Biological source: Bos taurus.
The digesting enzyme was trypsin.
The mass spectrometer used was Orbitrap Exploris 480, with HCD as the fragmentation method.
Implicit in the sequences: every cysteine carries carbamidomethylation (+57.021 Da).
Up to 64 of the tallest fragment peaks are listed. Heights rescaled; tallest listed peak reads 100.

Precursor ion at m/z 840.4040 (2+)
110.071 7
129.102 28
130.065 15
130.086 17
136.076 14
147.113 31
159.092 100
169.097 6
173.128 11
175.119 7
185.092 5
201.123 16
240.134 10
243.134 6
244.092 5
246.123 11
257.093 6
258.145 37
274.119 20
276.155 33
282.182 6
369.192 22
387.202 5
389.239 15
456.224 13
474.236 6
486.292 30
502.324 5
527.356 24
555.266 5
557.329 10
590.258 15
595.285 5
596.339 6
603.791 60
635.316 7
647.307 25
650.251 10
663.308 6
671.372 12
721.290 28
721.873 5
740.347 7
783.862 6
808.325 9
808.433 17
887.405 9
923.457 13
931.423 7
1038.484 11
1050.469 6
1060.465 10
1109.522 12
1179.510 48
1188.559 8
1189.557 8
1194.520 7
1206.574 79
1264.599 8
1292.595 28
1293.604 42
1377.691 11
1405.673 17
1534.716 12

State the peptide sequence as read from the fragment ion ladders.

With m/z 840.4040 and charge 2+, the precursor has a neutral mass of 1678.793 Da.

Reading the y ions from the C-terminus, with water plus a proton (19.018) as the start:
y1 147.113: +128.095 = K
y2 276.155: +129.042 = E
y3 389.239: +113.084 = L/I
y4 486.292: +97.053 = P
y5 557.329: +71.037 = A
y6 671.372: +114.043 = N
y7 808.433: +137.061 = H
y8 923.457: +115.024 = D
y9 1038.484: +115.027 = D
y10 1109.522: +71.038 = A
y11 1206.574: +97.052 = P
y12 1293.604: +87.030 = S
Delta mass, final y ion to intact peptide (MH+): 386.20 = a gap, left open

Reading from the N-terminal end, the b series starts at a proton (1.007):
b2 201.123: +200.116 = possibly L/I + S, or T + V
b3 387.202: +186.079 = W
b4 474.236: +87.034 = S
b? 1194.520: +720.284 = a gap, left open

Putting the steps together: [gap 200.116]WSPADDHNAPLEK. This is not a full sequence. Any L could be I.

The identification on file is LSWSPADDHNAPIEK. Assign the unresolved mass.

The gap of 200.116 is LS, calculated 200.116.
The peptide's calculated mass is 1678.795 Da.

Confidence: almost certain, 99%
Annotation: y1 (147.11) | y2 (276.16) | y3 (389.24) | y4 (486.29) | y5 (557.33) | y6 (671.37) | y7 (808.43) | y8 (923.46) | y9 (1038.48) | y10 (1109.52) | y10 2+ (555.27) | y11 (1206.57) | y11 2+ (603.79) | y12 (1293.60) | y12 2+ (647.31) | y13 2+ (740.35) | y14 2+ (783.86) | b2 (201.12) | b3 (387.20) | b4 (474.24) | b11 (1194.52) | y1-H2O (129.10) | y1-NH3 (130.09) | y2-H2O (258.15) | y11-H2O (1188.56) | y11-NH3 (1189.56) | b3-H2O (369.19) | b4-H2O (456.22) | a2 (173.13) | internal-PA (169.10) | internal-SP (185.09) | internal-IE (243.13) | internal-SW-CO (246.12) | internal-SW (274.12) | internal-API (282.18) | internal-PADDHN (650.25) | immonium H (110.07) | immonium W (159.09)